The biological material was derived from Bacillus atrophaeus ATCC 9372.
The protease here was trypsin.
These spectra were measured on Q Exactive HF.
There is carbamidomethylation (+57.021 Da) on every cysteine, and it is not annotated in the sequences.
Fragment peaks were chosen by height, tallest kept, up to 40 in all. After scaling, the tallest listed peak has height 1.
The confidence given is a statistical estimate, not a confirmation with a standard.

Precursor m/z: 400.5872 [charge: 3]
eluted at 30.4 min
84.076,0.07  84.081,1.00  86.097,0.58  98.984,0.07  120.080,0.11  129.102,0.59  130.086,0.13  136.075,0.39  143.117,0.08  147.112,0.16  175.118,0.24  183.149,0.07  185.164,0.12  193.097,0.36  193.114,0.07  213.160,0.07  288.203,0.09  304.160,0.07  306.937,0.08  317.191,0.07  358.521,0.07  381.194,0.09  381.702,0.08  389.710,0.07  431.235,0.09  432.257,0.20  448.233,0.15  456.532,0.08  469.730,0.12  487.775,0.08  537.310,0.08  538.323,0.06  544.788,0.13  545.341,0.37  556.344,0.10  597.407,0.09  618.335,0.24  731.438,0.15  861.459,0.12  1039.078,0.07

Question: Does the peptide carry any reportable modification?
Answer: Nope.

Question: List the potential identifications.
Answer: KQLVSVIERK
Probability: 99%

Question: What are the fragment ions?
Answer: y(1)+ = 147.11 | y(3)+ = 432.26 | y(4)+ = 545.34 | y(6)+ = 731.44 | b(5)+ = 556.34 | y(1)-H2O+ = 129.10 | y(1)-NH3+ = 130.09 | b(2)-H2O++ = 120.08 | Imm-K-NH3 = 84.08 | Imm-L/I = 86.10

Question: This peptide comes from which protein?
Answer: FeS assembly protein SufD (BATR1942_14265, A0ABM5M137), residues 426 to 435.